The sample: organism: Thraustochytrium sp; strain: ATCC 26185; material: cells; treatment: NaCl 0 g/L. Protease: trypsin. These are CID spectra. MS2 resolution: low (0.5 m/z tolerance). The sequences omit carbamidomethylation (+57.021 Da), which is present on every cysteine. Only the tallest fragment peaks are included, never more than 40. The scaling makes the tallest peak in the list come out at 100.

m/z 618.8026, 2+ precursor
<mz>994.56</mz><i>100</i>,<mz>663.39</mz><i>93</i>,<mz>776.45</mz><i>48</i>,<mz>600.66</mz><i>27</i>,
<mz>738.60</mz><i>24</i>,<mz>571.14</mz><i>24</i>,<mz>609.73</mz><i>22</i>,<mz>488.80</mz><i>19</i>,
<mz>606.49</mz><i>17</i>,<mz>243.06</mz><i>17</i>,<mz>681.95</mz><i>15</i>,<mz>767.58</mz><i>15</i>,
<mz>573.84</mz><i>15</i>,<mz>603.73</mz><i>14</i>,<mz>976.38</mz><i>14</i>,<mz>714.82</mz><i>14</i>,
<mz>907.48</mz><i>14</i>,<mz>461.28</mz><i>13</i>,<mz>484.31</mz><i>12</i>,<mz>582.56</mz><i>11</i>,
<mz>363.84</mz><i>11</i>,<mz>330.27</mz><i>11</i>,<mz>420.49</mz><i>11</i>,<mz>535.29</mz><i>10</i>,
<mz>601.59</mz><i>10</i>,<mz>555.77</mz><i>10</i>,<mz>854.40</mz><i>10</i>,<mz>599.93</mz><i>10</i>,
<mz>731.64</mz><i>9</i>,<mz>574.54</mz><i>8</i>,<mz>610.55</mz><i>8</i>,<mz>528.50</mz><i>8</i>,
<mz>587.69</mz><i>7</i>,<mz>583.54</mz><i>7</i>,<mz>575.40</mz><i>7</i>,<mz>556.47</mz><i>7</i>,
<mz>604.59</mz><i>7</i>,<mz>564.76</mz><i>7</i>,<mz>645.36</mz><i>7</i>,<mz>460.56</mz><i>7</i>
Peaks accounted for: y4 (535.29) | y5 +A (606.49) | y6 +G (663.39) | y7 +L (776.45) | y8 +M (907.48) | y9 +S (994.56) | b2 +IE (243.06) | b3 +S (330.27) | b4 +M (461.28) | y6-H2O (645.36) | b5-H2O (556.47) | parent-H2O++ (609.73)
Candidate: IESMLGADSWK (99%)
Modifications: none; Monoisotopic mass: 1235.5856 Da; Precursor mass error: +4.1 ppm; Share of listed intensity explained: 51%; Bonds covered: 6 of 10; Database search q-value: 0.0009; Neutral mass: 1235.591 Da; Residues the ladder does not order: I1-E2, D8-K11